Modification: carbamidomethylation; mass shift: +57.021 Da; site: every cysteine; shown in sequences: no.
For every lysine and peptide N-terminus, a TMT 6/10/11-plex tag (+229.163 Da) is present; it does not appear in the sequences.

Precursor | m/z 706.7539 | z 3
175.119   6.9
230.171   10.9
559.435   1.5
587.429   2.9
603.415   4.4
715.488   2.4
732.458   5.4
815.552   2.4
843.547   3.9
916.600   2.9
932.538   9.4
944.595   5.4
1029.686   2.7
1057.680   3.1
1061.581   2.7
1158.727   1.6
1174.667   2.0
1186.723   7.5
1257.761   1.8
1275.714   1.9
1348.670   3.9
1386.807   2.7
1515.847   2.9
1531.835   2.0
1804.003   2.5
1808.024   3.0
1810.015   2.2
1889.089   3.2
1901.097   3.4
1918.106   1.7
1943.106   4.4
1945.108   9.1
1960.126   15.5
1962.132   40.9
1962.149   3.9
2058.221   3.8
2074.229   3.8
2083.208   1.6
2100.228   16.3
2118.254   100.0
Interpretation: KQQTLEAEEAKR 0.99
Modified residues: only the fixed ones
Precursor error: -0.7 ppm
Bond coverage: 10 of 11
Organism: Homo sapiens
Residues whose order the peaks leave open: A10-K11
Identified fragments: prec = 2118.25; tag ion = 230.17; y6 = 932.54; b6 = 1186.72; y1 = 175.12; b4 = 944.60; y4 = 732.46; y3 = 603.42; b3 = 843.55; b5 = 1057.68; b1 = 587.43; a4 = 916.60; b9 = 1515.85; y7 = 1061.58; a5 = 1029.69; b8 = 1386.81; b2 = 715.49; a3 = 815.55; y11 = 1531.84; y8 = 1174.67; y9 = 1275.71; b7 = 1257.76; a6 = 1158.73; a1 = 559.44

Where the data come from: Sample species: Homo sapiens. Sample conditions: strain: iPSC line with NKX2-1 GFP and SFTPC tdTomato reporters; material: iPSC-derived alveolar epithelial type 2 cells; genotype: doxycycline-inducible KRAS G12D in AAVS1; extract: whole proteome; tmt mix: doxycycline vs vehicle. Proteolysis: trypsin. Recorded on Q Exactive HF-X. Fragment peaks have been charge-reduced to 1+ wherever their charge could be determined.